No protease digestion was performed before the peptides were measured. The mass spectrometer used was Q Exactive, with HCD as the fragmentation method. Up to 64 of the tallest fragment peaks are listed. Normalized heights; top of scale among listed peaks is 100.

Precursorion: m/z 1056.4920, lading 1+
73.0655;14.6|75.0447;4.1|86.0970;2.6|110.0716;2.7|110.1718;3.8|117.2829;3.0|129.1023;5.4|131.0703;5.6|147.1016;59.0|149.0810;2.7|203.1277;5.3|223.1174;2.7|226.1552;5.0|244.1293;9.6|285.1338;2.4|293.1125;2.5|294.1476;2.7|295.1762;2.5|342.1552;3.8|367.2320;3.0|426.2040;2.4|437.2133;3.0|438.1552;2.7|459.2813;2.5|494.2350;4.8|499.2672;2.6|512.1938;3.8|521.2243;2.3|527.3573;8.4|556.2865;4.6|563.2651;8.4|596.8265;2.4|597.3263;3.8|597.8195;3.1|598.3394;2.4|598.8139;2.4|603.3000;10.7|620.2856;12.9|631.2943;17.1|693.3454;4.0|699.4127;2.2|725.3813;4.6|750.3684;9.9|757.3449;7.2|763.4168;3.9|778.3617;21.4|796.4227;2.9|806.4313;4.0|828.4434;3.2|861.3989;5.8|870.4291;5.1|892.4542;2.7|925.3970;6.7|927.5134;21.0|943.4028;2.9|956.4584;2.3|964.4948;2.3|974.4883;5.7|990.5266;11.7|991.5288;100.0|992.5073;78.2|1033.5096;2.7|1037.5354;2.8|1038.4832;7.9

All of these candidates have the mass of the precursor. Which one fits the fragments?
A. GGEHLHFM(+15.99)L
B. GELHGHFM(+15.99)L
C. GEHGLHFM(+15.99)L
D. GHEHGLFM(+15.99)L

Option B: GELHGHFM(+15.99)L. Matched b and y ion counts: 6 for A, 10 for B, 7 for C and 4 for D.

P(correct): 99%
Peak annotations: 778.3617 b7; 631.2943 b6; 620.2856 y5; 603.3000 a6; 750.3684 a7; 563.2651 y4; 1038.4832 precursor-H2O; 757.3449 y6; 925.3970 b8; 861.3989 b8-CH4SO; 870.4291 y7; 494.2350 b5; 556.2865 y5-CH4SO; 693.3454 y6-CH4SO; 806.4313 y7-CH4SO; 437.2133 b4; 110.0716 imm(H); 499.2672 y4-CH4SO; 86.0970 imm(L/I); 426.2040 y3